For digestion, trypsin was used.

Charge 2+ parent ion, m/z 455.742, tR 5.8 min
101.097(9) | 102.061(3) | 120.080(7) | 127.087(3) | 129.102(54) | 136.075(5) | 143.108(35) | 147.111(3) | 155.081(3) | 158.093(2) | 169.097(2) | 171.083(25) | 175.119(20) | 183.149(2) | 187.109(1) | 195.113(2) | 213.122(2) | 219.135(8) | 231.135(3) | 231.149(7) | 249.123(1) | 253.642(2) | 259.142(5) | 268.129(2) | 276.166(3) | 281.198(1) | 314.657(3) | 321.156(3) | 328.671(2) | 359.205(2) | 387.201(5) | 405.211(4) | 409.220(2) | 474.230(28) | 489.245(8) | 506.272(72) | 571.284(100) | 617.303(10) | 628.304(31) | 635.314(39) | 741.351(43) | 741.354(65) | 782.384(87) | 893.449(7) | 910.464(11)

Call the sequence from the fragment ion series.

The precursor at m/z 455.742 with charge 2+ has a neutral mass of 909.469 Da.

With water plus a proton (19.018) as the starting point, the y ladder from the C-terminus reads:
y1 175.119: +156.101 = R
y3 409.220: +234.101 = a mass that would fit A + Y, or F + S, or H + P
y4 506.272: +97.052 = P
y5 635.314: +129.042 = E
y6 782.384: +147.070 = F
Spacing between the final y ion and MH+: 128.09 = K

These steps get as far as KFEP[234.101]R, leaving the gaps open.

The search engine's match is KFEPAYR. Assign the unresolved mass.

234.101: AY, 234.100 by calculation
The whole peptide comes to 909.471 Da, against 909.469 measured.

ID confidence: 99%
Peak annotations: [(120.080, "imm(F)"), (136.075, "imm(Y)"), (158.093, "y1-NH3"), (175.119, "y1"), (253.642, "y4++"), (259.142, "b2-NH3"), (321.156, "y2-NH3"), (387.201, "b3-H2O"), (405.211, "b3"), (409.220, "y3"), (489.245, "y4-NH3"), (506.272, "y4"), (617.303, "y5-H2O"), (635.314, "y5"), (782.384, "y6")]